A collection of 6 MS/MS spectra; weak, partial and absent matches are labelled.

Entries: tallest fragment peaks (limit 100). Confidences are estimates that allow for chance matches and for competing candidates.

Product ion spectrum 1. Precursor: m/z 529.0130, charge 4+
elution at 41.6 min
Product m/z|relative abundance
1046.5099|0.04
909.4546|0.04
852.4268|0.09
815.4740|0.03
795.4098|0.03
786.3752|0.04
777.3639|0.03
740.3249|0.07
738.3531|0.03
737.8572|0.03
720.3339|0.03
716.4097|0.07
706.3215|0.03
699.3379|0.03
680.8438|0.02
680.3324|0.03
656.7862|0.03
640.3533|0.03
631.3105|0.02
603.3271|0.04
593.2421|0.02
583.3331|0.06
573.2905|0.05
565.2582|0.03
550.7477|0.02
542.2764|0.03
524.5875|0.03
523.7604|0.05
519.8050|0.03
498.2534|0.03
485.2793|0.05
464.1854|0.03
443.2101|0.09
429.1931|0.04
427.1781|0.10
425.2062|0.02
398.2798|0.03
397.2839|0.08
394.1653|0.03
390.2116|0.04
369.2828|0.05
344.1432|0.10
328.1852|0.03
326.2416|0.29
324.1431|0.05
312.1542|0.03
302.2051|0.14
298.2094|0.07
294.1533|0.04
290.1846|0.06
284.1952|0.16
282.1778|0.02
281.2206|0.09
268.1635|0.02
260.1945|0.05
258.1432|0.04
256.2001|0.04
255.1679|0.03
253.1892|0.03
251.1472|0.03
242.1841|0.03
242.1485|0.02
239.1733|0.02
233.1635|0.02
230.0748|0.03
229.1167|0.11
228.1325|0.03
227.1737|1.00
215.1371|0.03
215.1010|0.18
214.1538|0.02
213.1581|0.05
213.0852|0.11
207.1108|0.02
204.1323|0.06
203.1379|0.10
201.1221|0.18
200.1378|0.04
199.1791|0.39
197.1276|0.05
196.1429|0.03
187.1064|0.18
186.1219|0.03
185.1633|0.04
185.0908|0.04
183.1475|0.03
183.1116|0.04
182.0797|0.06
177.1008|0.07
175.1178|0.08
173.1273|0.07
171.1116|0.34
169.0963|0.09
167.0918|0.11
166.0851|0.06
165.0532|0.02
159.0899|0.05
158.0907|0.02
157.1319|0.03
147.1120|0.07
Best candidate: VDIDVPDVDVHGPDWH(+57.02)LK (0.35) or VDIDVPDVDVH(+57.02)GPDWHLK (0.30) or VDIDVPDVDVHGPD(+57.02)WHLK (0.05) or something unlisted (0.30)
Positional isomers that this scan does not fully resolve.
Fragment ions, assuming the first:
y(1)	147.11
immonium W	159.09
a(2)	187.11
b(2)	215.10
y(2)-H2O	242.18
y(2)	260.19
b(3)	328.19
b(4)-H2O	425.21
b(4)	443.21
y(8)++	523.76
y(13)+++	524.59
b(5)	542.28
y(9)++	573.29
b(12)++	631.31
y(4)	640.35
y(11)++	680.33
y(12)++	737.86
y(5)-NH3	738.35
y(13)-H2O++	777.36
y(13)++	786.38
y(6)	852.43
y(7)	909.45
y(8)	1046.51

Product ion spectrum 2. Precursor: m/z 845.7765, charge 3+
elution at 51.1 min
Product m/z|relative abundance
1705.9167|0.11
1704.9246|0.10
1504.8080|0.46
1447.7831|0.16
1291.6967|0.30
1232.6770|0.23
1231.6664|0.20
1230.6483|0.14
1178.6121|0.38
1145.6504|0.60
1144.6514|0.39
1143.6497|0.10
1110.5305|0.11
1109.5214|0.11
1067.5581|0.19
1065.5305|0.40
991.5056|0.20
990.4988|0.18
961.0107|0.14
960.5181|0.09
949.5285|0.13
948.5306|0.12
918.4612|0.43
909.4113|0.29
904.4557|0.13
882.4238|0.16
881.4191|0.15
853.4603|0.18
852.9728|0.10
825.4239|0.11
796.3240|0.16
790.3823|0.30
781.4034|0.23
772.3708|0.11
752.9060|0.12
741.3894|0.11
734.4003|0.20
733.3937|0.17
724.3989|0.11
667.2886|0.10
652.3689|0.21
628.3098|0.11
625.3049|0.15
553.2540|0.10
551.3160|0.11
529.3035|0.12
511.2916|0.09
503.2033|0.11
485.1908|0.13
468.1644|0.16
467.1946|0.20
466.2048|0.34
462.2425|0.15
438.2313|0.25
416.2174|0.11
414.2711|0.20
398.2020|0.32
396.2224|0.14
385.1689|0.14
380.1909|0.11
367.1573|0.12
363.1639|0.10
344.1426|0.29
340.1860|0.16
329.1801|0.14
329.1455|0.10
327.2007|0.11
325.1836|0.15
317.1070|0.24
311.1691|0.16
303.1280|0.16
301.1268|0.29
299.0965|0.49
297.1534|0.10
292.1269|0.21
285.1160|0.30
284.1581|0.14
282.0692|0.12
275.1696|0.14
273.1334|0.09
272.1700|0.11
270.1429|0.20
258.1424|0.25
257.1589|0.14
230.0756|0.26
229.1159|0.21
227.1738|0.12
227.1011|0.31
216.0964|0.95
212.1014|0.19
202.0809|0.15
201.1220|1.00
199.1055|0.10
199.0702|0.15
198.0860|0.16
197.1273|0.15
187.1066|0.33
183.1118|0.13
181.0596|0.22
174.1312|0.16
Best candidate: SVDNSISQSIGGVILFHETLYQK (0.99)
Precursor error: +2.4 ppm | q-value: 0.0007
Fragment ions:
b(2)	187.11
y(2)-H2O	257.16
y(2)-NH3	258.14
y(2)	275.17
int. SQS-H2O	285.12
int. DNS-H2O	299.10
int. SQS	303.13
int. ISQ-H2O	311.17
int. DNS	317.11
int. IGGV	327.20
int. VDN	329.15
int. ISQ	329.18
y(3)	438.23
b(5)-H2O	485.19
b(5)	503.20
y(4)	551.32
y(5)	652.37
y(12)++	724.40
y(13)++	752.91
y(6)	781.40
y(7)	918.46
y(17)++	960.52
y(8)	1065.53
y(9)	1178.61
y(10)	1291.70
y(12)	1447.78
y(13)	1504.81
y(15)	1704.92
y(15) 13C	1705.92

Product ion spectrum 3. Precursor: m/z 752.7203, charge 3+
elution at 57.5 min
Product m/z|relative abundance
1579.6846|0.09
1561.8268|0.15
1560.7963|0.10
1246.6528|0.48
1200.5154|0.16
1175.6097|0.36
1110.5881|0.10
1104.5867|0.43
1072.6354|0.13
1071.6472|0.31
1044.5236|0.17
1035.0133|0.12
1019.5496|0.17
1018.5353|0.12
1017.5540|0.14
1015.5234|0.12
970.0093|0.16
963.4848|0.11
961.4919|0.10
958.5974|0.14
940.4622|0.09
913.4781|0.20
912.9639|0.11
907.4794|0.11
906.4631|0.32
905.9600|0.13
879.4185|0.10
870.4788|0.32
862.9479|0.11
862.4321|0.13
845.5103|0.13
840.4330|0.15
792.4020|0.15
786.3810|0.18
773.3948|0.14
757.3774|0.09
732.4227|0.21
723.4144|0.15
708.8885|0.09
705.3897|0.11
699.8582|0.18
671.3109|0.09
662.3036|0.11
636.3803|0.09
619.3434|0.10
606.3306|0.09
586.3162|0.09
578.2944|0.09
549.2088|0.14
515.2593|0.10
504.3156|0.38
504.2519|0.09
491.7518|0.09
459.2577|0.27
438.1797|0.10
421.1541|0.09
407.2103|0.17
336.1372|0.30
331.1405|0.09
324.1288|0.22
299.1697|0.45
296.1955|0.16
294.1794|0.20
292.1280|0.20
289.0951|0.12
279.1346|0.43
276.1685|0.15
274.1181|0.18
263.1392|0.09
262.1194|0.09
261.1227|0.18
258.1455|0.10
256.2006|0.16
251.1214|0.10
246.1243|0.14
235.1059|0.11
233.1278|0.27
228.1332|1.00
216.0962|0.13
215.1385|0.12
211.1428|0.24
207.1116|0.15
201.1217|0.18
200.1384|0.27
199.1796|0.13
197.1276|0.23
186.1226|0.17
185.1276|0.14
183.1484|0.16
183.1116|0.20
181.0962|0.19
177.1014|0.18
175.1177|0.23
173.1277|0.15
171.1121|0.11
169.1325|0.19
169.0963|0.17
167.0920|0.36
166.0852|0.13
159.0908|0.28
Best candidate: (+57.02)-IGAFSYGSGLAASFFSFRVSK (0.85) or something unlisted (0.15)
Precursor error: +0.7 ppm | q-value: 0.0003
Fragment ions:
b(1)	171.11
a(2)	200.14
b(2)	228.13
int. SGL	258.15
b(3)	299.17
b(5)-H2O	515.26
y(5)	636.38
y(13)++	708.89
y(6)	723.41
y(16)++	862.43
y(7)	870.48
y(17)++	905.96
y(8)	1017.55
y(20)-NH3++	1035.01
y(9)	1104.59
y(10)	1175.61
y(11)	1246.65
y(15)	1560.80

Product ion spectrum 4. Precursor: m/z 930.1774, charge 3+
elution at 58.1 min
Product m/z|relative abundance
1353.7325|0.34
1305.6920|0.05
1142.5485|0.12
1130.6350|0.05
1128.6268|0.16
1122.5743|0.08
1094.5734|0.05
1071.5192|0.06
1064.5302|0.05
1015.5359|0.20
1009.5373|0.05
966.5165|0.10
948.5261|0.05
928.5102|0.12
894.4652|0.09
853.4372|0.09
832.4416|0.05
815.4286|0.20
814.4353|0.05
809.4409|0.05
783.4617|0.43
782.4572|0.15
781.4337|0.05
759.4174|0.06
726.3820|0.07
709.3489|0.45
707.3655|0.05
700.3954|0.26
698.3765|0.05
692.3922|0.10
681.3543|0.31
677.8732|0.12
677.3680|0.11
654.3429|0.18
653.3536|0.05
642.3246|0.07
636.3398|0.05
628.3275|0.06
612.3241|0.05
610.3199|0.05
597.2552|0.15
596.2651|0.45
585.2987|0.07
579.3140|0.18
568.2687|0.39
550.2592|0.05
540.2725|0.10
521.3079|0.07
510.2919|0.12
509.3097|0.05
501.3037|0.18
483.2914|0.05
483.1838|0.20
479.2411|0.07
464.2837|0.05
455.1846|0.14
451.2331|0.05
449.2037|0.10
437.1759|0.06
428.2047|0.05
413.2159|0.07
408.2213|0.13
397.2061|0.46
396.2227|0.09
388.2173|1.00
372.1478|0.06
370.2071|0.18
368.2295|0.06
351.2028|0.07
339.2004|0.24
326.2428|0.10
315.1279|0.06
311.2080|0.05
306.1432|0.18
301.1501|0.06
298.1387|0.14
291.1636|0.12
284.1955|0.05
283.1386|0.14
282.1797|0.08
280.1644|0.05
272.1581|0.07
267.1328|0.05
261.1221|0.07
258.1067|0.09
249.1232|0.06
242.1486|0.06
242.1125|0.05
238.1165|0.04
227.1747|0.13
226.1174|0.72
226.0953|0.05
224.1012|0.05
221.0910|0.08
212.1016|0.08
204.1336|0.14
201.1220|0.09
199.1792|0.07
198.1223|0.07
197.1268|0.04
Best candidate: (+57.02)-GAGEAGLLPALDLSIPQLSLDAQLPSGK (0.40) or GAGE(+57.02)AGLLPALDLSIPQLSLDAQLPSGK (0.05) or something unlisted (0.55)
Positional isomers that this scan does not fully resolve.
Fragment ions, assuming the first:
y(2)	204.13
int. PSG-H2O	224.10
int. PSG	242.11
y(5)-H2O++	242.15
int. AGE	258.11
int. LPA	282.18
int. GLL	284.20
y(3)	291.16
int. DAQ	315.13
int. IPQ	339.20
y(4)-H2O	370.21
b(4)	372.15
y(4)	388.22
int. PALD	397.21
y(8)++	408.22
y(5)-H2O	483.29
y(5)	501.30
int. PALDL	510.29
y(6)-NH3	612.32
int. PQLSLD	654.34
y(13)++	677.37
y(13)++ 13C	677.87
a(8)	698.38
y(7)	700.40
b(8)	726.38
y(8)	815.43
b(10)	894.47
y(9)	928.51
y(10)	1015.54
a(12)	1094.57
b(12)	1122.57
y(11)	1128.63
y(13)	1353.73

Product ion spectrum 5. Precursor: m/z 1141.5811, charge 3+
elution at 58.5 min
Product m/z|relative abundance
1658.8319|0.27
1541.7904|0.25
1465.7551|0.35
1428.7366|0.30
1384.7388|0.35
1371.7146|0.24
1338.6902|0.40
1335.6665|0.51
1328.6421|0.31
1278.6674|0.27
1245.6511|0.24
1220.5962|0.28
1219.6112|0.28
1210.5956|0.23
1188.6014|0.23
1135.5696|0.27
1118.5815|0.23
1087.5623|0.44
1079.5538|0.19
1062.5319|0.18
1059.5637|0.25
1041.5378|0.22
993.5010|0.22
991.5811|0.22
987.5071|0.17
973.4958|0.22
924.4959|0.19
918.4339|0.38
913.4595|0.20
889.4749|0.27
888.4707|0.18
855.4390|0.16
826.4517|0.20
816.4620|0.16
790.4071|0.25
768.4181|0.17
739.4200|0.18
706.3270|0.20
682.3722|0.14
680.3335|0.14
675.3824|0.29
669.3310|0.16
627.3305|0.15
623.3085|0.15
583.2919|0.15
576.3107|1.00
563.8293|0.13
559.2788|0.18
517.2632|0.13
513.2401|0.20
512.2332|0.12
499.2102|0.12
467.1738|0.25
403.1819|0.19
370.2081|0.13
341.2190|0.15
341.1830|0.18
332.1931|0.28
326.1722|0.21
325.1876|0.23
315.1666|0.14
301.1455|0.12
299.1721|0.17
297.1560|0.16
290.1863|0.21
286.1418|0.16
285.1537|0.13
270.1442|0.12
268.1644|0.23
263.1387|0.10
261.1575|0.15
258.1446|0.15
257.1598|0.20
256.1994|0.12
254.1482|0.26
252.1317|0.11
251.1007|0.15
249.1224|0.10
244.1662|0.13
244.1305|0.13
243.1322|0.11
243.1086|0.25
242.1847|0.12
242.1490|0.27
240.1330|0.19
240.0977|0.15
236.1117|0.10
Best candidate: YSTDVSVDEVKALASLMTYKC(+57.02)AVVDVPFGGAK isolated at M+2 (0.90)
Fragment ions:
y(5)++	240.13
b(2)	251.10
y(3)-H2O	257.16
y(3)-NH3	258.14
y(4)-NH3	315.17
y(4)	332.19
int. STDV	403.18
b(4)	467.17
y(6)-NH3	559.28
y(6)	576.31
y(7)	675.38
y(8)	790.41
y(9)	889.47
y(11)	1059.56
y(12)	1219.61
y(26)++	1384.74

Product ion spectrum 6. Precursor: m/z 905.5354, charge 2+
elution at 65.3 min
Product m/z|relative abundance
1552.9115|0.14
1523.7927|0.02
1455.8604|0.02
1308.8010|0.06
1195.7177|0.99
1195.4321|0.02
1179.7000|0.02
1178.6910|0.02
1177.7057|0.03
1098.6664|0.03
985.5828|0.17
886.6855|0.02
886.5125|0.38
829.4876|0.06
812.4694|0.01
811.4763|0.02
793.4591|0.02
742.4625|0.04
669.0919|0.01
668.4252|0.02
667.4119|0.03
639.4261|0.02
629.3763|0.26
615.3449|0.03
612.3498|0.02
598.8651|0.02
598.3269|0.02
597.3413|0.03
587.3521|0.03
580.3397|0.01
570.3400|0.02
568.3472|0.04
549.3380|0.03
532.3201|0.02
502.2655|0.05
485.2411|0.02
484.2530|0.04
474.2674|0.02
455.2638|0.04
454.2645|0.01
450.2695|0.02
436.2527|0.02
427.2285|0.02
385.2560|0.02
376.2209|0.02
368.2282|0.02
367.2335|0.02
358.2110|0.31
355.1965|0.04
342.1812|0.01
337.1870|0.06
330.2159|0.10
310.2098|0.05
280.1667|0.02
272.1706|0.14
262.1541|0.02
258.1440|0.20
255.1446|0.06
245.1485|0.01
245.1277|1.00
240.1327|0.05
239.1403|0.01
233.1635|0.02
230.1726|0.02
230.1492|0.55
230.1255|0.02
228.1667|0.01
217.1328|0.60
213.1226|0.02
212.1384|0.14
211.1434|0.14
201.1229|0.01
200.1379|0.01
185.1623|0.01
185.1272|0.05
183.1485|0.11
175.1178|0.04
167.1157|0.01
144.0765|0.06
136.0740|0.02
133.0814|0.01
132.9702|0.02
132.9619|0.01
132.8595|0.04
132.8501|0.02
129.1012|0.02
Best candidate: (+57.02)-SLPFLPLVGSLPFLPR (0.50) or something unlisted (0.50)
Fragment ions:
y(1)	175.12
int. LP-CO	183.15
int. SL	201.12
int. LP	211.14
int. PF-CO	217.13
a(2)	230.15
b(2)-H2O	240.13
int. PF	245.13
y(2)-NH3	255.14
b(2)	258.14
y(2)	272.17
int. PLV	310.21
b(3)-H2O	337.19
b(3)	355.20
int. LPF	358.21
int. PLVG	367.23
y(3)-NH3	368.23
y(3)	385.26
int. PLVGS	454.26
int. PFLP	455.26
a(4)	474.27
b(4)-H2O	484.25
b(4)	502.27
y(4)	532.32
int. PFLPL	568.35
a(5)	587.35
b(5)-H2O	597.34
y(5)-NH3	612.35
b(5)	615.34
y(5)	629.38
int. PFLPLV	667.41
y(6)	742.46
y(7)-H2O	811.48
y(7)-NH3	812.47
y(7)	829.49
y(8)	886.51
y(9)	985.58
y(10)	1098.67
y(11)-H2O	1177.71
y(11)-NH3	1178.69
y(11)-NH3 13C	1179.70
y(11)	1195.72
y(12)	1308.80
y(13)	1455.86
y(14)	1552.91

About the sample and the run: Digestion of the proteins employed trypsin. Fragment ions were generated by HCD.